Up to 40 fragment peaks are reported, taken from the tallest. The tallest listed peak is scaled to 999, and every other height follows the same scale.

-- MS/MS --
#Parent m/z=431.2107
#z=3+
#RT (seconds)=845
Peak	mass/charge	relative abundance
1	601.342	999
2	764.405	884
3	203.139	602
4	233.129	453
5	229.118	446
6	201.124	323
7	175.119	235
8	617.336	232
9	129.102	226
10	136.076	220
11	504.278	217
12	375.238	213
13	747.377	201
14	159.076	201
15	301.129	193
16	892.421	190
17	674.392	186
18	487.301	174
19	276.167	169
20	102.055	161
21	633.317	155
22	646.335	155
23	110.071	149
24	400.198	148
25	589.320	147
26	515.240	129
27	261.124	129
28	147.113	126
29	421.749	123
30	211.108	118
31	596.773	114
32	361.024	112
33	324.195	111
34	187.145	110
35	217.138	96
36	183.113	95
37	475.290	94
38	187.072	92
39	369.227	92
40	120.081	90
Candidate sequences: {"VYHMQEEVTR": "confident"}
PTMs: none; Formula: C55H86N16O18S; Monoisotopic mass: 1290.6027 Da; Precursor error: +5.9 ppm; Bond coverage: 8 of 9; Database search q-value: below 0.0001; Protein match: DUF4254 domain-containing protein (Celly_1367, F0RHF2); Species: Cellulophaga lytica; Measured neutral mass: 1290.610 Da; Order taken from the database: M4-Q5
Assigned peaks:
175.119	y1
276.167	y2
375.238	y3
504.278	y4
633.317	y5
892.421	y7
515.240	y8^2+
596.773	y9^2+
400.198	b3
102.055	immonium E
110.071	immonium H
136.076	immonium Y

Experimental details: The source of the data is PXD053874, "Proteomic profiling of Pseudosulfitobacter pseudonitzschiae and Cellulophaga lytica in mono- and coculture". Species listed for the study: Cellulophaga lytica and Pseudosulfitobacter pseudonitzschiae. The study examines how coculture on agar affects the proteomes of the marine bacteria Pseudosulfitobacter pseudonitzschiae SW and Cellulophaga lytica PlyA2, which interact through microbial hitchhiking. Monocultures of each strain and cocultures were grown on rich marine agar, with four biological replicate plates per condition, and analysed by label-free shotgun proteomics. Cells harvested from RMAR agar plates, lysed in SDS/DTT buffer by sonication, digested using protein aggregation capture on microparticles; nano-LC (nLC1000) Orbitrap Exploris 480 data-dependent MS/MS, label-free quantification with MaxQuant. Sample details: material: cells from agar colonies; medium: RMAR agar (1.2% agar). Proteins were proteolysed with trypsin. Precursors were fragmented using HCD; instrument: Orbitrap Exploris 480.